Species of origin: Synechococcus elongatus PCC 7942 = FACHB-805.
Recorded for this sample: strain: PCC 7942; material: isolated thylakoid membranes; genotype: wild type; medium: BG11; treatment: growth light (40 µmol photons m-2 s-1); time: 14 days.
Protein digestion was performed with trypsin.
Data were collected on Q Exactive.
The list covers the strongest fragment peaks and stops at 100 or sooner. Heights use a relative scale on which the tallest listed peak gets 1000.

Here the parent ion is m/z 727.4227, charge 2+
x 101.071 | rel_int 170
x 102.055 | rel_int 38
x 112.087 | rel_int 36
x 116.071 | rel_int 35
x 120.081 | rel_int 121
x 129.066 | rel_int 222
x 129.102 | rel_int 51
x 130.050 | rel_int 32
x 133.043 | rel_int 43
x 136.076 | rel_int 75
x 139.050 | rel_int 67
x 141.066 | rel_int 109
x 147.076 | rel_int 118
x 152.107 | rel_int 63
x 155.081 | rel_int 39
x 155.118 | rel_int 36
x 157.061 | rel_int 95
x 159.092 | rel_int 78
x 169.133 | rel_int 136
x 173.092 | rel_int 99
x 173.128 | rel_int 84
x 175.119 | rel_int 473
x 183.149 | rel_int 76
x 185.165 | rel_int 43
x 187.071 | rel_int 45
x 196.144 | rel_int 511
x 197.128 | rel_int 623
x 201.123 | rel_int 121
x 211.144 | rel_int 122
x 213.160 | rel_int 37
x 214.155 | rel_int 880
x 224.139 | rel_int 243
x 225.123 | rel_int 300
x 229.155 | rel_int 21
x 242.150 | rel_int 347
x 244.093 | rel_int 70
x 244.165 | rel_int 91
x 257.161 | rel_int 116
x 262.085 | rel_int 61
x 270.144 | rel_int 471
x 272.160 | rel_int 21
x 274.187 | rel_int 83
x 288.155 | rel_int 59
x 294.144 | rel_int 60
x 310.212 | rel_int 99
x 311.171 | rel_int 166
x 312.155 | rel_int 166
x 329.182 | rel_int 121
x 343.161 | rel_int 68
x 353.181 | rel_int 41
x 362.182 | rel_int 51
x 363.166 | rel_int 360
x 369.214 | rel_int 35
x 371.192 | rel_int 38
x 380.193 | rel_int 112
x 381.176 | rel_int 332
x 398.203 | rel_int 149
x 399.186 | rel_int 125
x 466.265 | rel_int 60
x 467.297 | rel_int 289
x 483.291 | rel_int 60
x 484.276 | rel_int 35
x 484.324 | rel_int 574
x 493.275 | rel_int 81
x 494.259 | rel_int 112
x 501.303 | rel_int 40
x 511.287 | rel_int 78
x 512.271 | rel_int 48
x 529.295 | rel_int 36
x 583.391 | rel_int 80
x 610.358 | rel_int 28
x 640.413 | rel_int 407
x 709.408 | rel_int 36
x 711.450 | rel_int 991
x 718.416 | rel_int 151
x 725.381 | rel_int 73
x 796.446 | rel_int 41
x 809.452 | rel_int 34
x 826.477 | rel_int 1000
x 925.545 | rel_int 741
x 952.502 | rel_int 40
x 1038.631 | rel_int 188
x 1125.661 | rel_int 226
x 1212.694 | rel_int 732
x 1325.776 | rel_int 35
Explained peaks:
175.12,y1
274.19,y2
484.32,y4
583.39,y5
640.41,y6
711.45,y7
826.48,y8
925.55,y9
1038.63,y10
1125.66,y11
1212.69,y12
1325.78,y13
242.15,b2
329.18,b3
529.30,b5
257.16,y2-NH3
467.30,y4-NH3
809.45,y8-NH3
224.14,b2-H2O
225.12,b2-NH3
311.17,b3-H2O
312.16,b3-NH3
398.20,b4-H2O
399.19,b4-NH3
511.29,b5-H2O
512.27,b5-NH3
610.36,b6-H2O
725.38,b7-H2O
952.50,b10-H2O
101.07,a1
214.16,a2
501.30,a5
718.42,prec-H2O^2
129.07,internal AG
169.13,internal VP-CO
173.13,internal LS-CO
183.15,internal PI-CO
185.17,internal LV-CO
187.07,internal DA
197.13,internal VP
201.12,internal LS
211.14,internal PI
213.16,internal LV
244.09,internal DAG
270.14,internal LSS-H2O
288.16,internal LSS
310.21,internal VPI
343.16,internal VDAG
112.09,Imm-R-NH3
Leading candidate: QLSSLVDAGVPIVR - confident
Theoretical neutral mass: 1452.8300 Da
Precursor mass error: +0.6 ppm